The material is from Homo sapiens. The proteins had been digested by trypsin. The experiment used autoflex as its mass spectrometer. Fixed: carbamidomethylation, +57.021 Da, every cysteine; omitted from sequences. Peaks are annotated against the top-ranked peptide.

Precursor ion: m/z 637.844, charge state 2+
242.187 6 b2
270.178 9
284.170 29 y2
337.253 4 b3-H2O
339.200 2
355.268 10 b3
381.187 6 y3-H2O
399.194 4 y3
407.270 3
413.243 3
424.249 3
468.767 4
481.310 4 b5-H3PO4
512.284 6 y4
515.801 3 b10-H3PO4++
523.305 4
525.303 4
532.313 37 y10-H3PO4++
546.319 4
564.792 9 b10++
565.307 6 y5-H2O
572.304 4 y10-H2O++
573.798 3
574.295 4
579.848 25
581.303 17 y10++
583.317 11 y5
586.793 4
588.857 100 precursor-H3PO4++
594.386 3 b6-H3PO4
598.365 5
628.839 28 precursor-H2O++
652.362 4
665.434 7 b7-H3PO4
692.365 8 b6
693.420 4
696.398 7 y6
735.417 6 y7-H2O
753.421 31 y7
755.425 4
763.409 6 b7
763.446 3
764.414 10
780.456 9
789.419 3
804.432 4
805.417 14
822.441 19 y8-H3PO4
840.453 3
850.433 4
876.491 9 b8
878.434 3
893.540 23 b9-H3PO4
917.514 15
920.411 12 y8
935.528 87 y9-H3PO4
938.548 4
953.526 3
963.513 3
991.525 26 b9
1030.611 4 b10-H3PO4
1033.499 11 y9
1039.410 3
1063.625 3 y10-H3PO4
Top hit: IKLS[Phospho]GLALDHK
Match confidence: 99%
Other possibilities: nothing close
Elemental formula: C54H96N15O18P; Calculated monoisotopic mass: 1273.6795 Da; Backbone bonds with an ion: 10 of 10; Protein match: Large neutral amino acids transporter small subunit 3 (SLC43A1, O75387)